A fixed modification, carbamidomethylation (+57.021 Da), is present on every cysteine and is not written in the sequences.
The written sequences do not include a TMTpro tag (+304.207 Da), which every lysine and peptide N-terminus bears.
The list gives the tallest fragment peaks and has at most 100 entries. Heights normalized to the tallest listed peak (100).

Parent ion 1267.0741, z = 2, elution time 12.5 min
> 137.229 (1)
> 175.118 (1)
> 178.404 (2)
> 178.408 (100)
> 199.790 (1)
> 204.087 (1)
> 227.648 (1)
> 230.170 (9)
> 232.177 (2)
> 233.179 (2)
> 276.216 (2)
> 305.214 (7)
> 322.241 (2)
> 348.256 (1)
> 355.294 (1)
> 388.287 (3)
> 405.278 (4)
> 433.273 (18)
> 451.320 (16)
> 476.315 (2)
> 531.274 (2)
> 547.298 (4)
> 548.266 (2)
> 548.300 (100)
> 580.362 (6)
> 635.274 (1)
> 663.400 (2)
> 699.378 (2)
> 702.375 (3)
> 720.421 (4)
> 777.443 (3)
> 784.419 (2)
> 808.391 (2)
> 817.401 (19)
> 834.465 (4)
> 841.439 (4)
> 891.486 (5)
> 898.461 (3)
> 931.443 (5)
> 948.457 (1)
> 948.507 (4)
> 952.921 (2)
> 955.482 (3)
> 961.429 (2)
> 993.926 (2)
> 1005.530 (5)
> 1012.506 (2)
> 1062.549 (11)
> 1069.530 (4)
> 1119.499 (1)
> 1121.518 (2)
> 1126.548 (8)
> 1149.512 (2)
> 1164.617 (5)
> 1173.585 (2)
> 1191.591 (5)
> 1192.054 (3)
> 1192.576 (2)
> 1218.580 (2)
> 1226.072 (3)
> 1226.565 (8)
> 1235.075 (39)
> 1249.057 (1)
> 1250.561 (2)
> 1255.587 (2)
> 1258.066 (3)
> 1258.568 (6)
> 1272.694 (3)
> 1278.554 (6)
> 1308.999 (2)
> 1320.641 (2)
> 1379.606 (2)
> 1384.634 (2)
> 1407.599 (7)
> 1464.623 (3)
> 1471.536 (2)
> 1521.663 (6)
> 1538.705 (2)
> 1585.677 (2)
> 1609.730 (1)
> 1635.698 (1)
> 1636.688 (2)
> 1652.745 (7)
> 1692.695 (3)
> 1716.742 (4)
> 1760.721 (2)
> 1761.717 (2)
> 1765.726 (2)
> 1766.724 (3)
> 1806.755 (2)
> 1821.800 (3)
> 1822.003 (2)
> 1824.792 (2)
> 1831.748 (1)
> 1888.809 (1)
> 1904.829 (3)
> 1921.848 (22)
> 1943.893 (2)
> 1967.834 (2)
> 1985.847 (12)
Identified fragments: 305.214 [whole tag], 405.278 [a(1)], 433.273 [b(1)], 451.320 [y(1)], 531.274 [b(2)-NH3], 548.300 [b(2)], 580.362 [y(2)], 663.400 [y(3)-CH4SO], 702.375 [b(4)], 720.421 [y(4)-CH4SO], 777.443 [y(5)-CH4SO], 784.419 [y(4)], 817.401 [b(5)], 834.465 [y(6)-CH4SO], 841.439 [y(5)], 891.486 [y(7)-CH4SO], 898.461 [y(6)], 931.443 [b(6)], 948.507 [y(8)-CH4SO], 955.482 [y(7)], 1005.530 [y(9)-CH4SO], 1012.506 [y(8)], 1062.549 [y(10)-CH4SO], 1069.530 [y(9)], 1121.518 [a(7)], 1126.548 [y(10)], 1149.512 [b(7)], 1191.591 [y(11)-CH4SO], 1235.075 [prec-CH4SO++], 1250.561 [a(8)], 1255.587 [y(11)], 1258.066 [prec-H2O++], 1258.568 [prec-NH3++], 1278.554 [b(8)], 1320.641 [y(12)-CH4SO], 1379.606 [a(9)], 1384.634 [y(12)], 1407.599 [b(9)], 1464.623 [b(10)], 1538.705 [y(13)-CH4SO], 1585.677 [y(13)-NH3], 1635.698 [b(13)], 1636.688 [b(13) isotope], 1652.745 [y(14)-CH4SO], 1692.695 [b(14)], 1716.742 [y(14)], 1806.755 [b(16)], 1824.792 [y(16)-CH4SO], 1888.809 [y(16)], 1921.848 [y(17)-CH4SO], 1967.834 [y(17)-H2O], 1985.847 [y(17)]
Ranking: {"QDPGDNW[Dioxidation]EEGGGGGGGM[Oxidation]EK": "90%"}
Share of listed intensity explained: 65%
Stretches of unproven order: none

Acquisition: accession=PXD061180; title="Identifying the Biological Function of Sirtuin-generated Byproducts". The biological source of the sample is Homo sapiens. Recorded for this sample: strain: HCT116; material: cell lysate; extract: soluble fraction after 48-58 °C heat gradient; multiplexed treatments: water control, O-acetyl-ADP-ribose, ADP-ribose, nicotinamide, NAD, AMP (1 mM each). The peptides come from proteins digested with trypsin. Run on Orbitrap Fusion Lumos, fragmented with HCD.